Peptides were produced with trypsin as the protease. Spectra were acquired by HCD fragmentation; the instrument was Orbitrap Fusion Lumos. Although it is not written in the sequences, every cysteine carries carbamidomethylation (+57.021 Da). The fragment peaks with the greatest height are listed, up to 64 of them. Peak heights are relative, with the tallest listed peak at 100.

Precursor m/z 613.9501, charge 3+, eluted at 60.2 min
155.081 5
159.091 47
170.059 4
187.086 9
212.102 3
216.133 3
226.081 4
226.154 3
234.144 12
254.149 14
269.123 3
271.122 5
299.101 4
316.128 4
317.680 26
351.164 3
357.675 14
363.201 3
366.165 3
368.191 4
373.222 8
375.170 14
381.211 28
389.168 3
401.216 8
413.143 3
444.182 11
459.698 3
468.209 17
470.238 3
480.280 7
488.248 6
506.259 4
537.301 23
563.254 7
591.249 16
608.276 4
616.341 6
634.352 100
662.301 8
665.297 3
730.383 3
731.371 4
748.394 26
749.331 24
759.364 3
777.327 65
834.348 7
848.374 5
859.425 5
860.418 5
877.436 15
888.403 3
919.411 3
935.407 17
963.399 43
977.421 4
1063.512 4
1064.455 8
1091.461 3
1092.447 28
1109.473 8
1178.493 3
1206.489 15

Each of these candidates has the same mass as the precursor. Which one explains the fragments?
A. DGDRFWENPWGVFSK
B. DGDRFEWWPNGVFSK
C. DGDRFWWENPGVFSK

Option C, DGDRFWWENPGVFSK.

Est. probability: 0.99
What each peak is:
- 155.081: int(PG)
- 159.091: imm W
- 212.102: int(NP)
- 216.133: y2-H2O
- 234.144: y2
- 254.149: int(PGV)
- 269.123: int(NPG)
- 316.128: int(WE)
- 317.680: y6++
- 363.201: y3-H2O
- 368.191: int(NPGV)
- 381.211: y3
- 389.168: b6++
- 401.216: int(PGVF)
- 444.182: b4
- 480.280: y4
- 488.248: int(PGVFS)
- 537.301: y5
- 563.254: a5
- 591.249: b5
- 608.276: p-NH3+++
- 616.341: y6-H2O
- 634.352: y6
- 730.383: y7-H2O
- 731.371: y7-NH3
- 748.394: y7
- 749.331: a6
- 777.327: b6
- 859.425: y8-H2O
- 860.418: y8-NH3
- 877.436: y8
- 935.407: a7
- 963.399: b7
- 1063.512: y9
- 1064.455: a8
- 1092.447: b8
- 1178.493: a9
- 1206.489: b9